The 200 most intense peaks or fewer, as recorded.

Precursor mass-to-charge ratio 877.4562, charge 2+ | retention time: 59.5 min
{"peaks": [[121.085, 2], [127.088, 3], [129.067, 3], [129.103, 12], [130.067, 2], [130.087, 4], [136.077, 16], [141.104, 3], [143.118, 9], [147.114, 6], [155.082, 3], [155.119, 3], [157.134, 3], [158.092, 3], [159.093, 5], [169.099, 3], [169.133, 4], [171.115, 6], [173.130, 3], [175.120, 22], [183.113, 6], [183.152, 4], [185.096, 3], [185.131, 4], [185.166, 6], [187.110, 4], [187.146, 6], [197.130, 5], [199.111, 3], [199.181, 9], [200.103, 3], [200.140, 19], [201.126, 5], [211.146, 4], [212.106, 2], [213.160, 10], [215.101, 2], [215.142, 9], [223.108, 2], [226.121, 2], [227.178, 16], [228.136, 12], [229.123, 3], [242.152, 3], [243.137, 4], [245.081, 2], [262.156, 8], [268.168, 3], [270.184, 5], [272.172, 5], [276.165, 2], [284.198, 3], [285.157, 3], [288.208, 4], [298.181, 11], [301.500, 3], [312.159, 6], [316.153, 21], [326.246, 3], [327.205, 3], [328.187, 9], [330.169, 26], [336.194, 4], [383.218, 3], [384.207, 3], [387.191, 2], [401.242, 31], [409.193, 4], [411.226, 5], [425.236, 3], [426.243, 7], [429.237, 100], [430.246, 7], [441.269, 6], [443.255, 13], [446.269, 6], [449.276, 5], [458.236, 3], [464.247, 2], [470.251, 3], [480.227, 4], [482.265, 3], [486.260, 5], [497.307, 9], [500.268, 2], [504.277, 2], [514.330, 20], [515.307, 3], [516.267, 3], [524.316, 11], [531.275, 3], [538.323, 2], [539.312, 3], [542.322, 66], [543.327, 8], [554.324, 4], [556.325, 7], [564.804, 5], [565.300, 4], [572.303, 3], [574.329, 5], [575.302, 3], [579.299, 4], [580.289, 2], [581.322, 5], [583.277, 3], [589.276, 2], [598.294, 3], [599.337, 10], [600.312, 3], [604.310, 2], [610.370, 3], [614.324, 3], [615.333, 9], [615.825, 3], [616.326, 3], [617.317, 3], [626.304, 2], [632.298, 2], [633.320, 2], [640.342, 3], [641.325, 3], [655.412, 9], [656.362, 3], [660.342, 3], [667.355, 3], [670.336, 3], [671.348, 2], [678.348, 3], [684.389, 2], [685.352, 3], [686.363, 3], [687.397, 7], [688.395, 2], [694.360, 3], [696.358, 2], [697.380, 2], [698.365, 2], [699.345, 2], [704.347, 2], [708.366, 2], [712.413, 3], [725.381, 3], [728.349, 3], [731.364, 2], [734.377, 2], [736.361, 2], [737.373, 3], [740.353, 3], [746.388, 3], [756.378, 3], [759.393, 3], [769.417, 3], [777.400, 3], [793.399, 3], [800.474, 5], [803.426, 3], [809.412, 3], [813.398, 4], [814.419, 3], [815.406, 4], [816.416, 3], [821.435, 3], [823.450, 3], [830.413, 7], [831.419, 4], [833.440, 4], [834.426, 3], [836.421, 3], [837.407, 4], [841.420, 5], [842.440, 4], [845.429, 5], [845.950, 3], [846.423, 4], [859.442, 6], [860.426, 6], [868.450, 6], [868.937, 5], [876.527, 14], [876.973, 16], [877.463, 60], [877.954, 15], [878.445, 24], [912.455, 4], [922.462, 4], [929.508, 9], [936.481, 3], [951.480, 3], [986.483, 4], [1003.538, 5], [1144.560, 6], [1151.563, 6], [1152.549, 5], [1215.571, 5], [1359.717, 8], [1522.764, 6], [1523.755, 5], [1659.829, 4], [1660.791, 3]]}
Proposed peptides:
- (+27.99)-IGVQLTDSAYVVASM(+15.99)R, 0.30
Observed mass: 1752.898 Da
Matched peaks: 136.077 immonium Y, 158.092 y1-NH3, 171.115 a2, 175.120 y1, 199.111 b2, 270.184 a3, 298.181 b3, 409.193 y3, 426.243 b4, 480.227 y4, 539.312 b5, 579.299 y5, 660.342 y6-H2O, 841.420 y7, 842.440 b8, 868.450 p-H2O++, 868.937 p-NH3++, 912.455 y8, 1215.571 y11

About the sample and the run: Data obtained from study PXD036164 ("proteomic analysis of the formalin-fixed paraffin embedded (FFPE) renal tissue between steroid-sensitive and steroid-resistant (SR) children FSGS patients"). The sample derives from Homo sapiens. Sample conditions: material: kidney biopsy, formalin-fixed paraffin-embedded; clinical group: focal segmental glomerulosclerosis (children). Peptides were produced with trypsin as the protease. MS instrument: Q Exactive HF | fragmentation: HCD.